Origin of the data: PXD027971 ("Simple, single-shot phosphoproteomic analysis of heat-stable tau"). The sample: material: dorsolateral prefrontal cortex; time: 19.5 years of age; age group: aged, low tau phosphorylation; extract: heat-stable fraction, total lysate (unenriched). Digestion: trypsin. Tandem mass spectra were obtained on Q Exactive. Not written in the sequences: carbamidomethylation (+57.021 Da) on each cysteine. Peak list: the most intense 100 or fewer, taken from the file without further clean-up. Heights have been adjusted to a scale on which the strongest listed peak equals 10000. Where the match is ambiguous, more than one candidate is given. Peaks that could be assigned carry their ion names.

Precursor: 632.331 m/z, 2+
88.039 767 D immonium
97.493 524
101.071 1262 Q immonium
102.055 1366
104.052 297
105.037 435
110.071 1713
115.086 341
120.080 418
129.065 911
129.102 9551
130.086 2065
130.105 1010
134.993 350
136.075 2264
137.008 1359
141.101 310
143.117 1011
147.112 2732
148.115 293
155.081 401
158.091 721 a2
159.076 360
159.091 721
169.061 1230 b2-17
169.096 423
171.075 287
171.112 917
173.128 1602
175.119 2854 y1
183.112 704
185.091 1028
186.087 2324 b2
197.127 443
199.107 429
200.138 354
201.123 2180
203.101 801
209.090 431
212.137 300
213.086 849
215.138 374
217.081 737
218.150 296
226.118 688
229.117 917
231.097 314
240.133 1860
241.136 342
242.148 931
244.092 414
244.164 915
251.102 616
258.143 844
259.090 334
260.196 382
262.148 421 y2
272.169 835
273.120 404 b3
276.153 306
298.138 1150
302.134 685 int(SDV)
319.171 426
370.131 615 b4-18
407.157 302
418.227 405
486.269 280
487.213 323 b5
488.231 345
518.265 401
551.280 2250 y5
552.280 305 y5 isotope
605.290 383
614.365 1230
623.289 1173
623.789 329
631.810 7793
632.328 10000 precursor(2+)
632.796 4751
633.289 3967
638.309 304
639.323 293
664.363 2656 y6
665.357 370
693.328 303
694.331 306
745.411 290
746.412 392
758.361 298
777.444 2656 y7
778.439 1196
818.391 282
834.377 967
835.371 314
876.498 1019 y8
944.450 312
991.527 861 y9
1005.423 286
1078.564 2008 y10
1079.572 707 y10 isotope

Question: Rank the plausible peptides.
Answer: GQSDVLLSTTSR
How sure: 0.99